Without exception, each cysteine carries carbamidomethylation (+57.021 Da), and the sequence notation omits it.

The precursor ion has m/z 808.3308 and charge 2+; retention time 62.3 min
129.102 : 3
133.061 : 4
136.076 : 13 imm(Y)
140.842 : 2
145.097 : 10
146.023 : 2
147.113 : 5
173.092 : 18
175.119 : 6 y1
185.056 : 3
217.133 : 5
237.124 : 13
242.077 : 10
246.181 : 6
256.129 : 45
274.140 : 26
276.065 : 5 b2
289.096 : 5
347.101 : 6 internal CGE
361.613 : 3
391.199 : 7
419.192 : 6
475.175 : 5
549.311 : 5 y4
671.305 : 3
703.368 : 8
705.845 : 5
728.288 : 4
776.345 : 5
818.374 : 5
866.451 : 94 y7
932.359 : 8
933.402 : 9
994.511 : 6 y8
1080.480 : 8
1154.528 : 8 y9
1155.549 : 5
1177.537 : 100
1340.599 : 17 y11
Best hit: DCGECQPGYFNIR (confidence 0.90)
Elemental formula: C67H98N20O23S2
Share of listed intensity explained: 32%
Cleavages seen: 6 of 12
Precursor neutral mass: 1614.647 Da

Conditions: Species of origin: Drosophila melanogaster. The sample: strain: w1118; material: sperm from seminal vesicles; time: 7 days old; medium: cornmeal medium. The digesting enzyme was trypsin. MS used: Q Exactive.